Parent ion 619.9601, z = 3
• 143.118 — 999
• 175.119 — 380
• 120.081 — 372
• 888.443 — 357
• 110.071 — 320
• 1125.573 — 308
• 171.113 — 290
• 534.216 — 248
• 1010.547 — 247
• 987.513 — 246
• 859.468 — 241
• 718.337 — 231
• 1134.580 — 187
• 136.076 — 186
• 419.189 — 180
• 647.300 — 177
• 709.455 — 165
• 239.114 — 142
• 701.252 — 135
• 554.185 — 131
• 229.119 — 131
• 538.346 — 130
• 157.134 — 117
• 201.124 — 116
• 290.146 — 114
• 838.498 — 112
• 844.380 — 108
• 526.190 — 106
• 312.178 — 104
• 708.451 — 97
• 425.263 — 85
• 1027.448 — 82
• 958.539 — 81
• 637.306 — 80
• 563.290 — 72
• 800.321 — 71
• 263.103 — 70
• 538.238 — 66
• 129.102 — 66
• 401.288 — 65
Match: GLADDDHFVGLAIDEDR - 99%
Modifications: none
Theoretical neutral mass: 1856.8541 Da
Precursor mass error: +2.4 ppm
Explained intensity: 61%
Bonds covered: 11 of 16
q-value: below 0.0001
Measured neutral mass: 1856.858 Da
Order not shown by the fragments: G1-L2, A3-H7
Assigned peaks: Imm-H at 110.071, Imm-F at 120.081, a2 at 143.118, b2 at 171.113, y1 at 175.119, internal ID-CO at 201.124, internal ID at 229.119, y2 at 290.146, y3 at 419.189, y4 at 534.216, y5 at 647.300, y6 at 718.337, y15++ at 844.380, y8 at 888.443, y9 at 987.513, b10 at 1027.448, y10 at 1134.580

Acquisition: The sample was digested using trypsin. Fragmentation type: HCD.